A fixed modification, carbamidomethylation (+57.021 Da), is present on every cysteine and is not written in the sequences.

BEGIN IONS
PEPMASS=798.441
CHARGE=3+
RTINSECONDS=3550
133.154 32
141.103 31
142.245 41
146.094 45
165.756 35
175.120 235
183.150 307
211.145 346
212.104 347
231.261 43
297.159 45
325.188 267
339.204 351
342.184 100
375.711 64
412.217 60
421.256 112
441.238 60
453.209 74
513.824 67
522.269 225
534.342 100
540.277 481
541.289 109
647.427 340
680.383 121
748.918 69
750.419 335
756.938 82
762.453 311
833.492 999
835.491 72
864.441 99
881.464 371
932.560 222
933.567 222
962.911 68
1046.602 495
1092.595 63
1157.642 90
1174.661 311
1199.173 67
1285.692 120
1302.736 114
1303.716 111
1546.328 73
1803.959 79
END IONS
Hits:
  PNLSQPIMPIQQNVADILFVR, almost certain
Modified residues: none | Elemental formula: C108H177N29O30S | Calculated monoisotopic mass: 2392.2937 Da | Matched intensity: 85% | Bonds covered: 16 of 20 | From protein: Ubiquitin carboxyl-terminal hydrolase 9X (USP9X, Q93008) | Protein positions: 2262-2282 | Neutral mass: 2392.301 Da
Assigned peaks:
- y1, 175.120
- int. PI-CO, 183.150
- int. PI, 211.145
- b2, 212.104
- b3, 325.188
- int. QPI, 339.204
- int. PIM, 342.184
- b4, 412.217
- y3, 421.256
- b5-H2O, 522.269
- y4, 534.342
- b5, 540.277
- y5, 647.427
- int. PIMPIQ, 680.383
- b7, 750.419
- y13++, 756.938
- y6, 762.453
- y7, 833.492
- b8-NH3, 864.441
- b8, 881.464
- y8, 932.560
- y8 13C, 933.567
- y9, 1046.602
- y10-NH3, 1157.642
- y10, 1174.661
- y11-NH3, 1285.692
- y11, 1302.736

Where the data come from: Taxonomy: Homo sapiens. Fragmentation = HCD.